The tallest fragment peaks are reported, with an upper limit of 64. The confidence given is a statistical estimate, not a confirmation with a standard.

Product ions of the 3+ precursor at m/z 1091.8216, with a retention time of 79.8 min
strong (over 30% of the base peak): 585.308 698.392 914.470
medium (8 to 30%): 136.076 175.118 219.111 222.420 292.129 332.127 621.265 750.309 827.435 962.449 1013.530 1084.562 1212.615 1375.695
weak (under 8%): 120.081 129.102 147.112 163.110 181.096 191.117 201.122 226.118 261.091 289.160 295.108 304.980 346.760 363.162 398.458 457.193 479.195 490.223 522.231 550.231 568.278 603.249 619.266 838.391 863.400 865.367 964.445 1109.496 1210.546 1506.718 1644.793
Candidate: AFMEAAEITDEDNSTAAMYQAVSELPQANR
Certainty: 99%
Alternatives: none in contention
Modified residues: none
Calculated monoisotopic mass: 3272.4602 Da
Error: -5.3 ppm
Backbone bonds with an ion: 18 of 29
Source protein: Rac GTPase-activating protein 1 (Racgap1, Q9WVM1)
Position in protein: 442-471
Protein's organism: Mus musculus
Neutral mass: 3272.443 Da
Order taken from the database: A1-F2, M3-E4, D10-A17, P26-A28
Fragment assignments:
120.081	imm. F
136.076	imm. Y
175.118	y1
191.117	a2
219.111	b2
226.118	int PQ
261.091	int ME
289.160	y2
292.129	int YQ
295.108	int MY
332.127	int MEA
363.162	int YQA
479.195	b4
550.231	b5
568.278	y5-NH3
585.308	y5
603.249	b6-H2O
621.265	b6
698.392	y6
750.309	b7
827.435	y7
863.400	b8
914.470	y8
964.445	b9
1013.530	y9
1084.562	y10
1212.615	y11
1375.695	y12
1506.718	y13

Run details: Sample origin: Mus musculus. Recorded for this sample: material: male germ cells; fraction: fraction 1. Digestion: trypsin. Mass spectrometer Q Exactive HF, fragmentation HCD.